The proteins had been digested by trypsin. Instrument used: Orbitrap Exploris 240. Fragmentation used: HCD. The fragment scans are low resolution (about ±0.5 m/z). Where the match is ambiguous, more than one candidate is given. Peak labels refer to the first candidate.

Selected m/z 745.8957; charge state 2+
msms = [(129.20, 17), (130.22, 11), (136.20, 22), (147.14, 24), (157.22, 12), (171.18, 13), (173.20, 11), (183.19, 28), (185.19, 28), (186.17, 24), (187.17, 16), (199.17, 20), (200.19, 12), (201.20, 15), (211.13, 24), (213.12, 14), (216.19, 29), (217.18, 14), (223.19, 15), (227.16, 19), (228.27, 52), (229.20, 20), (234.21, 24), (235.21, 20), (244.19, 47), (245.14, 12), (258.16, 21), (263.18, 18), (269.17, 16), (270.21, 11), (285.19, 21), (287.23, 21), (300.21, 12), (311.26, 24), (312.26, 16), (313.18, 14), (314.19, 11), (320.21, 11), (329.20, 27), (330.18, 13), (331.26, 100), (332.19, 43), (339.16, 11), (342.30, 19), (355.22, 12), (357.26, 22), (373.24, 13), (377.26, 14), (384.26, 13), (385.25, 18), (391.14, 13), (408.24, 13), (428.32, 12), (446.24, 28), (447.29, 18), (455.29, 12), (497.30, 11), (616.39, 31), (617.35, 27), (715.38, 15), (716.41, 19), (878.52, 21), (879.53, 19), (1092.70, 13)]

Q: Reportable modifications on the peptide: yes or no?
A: No modifications to list.

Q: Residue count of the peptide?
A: 14 residues long.

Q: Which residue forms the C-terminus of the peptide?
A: K, that is, lysine.

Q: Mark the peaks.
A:
- 147.14: y1
- 234.21: y2
- 331.26: y3
- 446.24: y4
- 616.39: y6
- 715.38: y7
- 878.52: y8
- 228.27: b2
- 329.20: b3
- 129.20: y1-H2O
- 216.19: y2-H2O
- 211.13: b2-NH3
- 311.26: b3-H2O
- 497.30: b5-NH3
- 136.20: imm(Y)

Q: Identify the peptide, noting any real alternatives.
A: INTANVYVGIDPSK (confidence 99%)

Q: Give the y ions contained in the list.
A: y1, y2, y3, y4, y6, y7 and y8.

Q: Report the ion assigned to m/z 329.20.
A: m/z 329.20 is labelled b3, which refers to the first 3 residues (INT), charge 1+.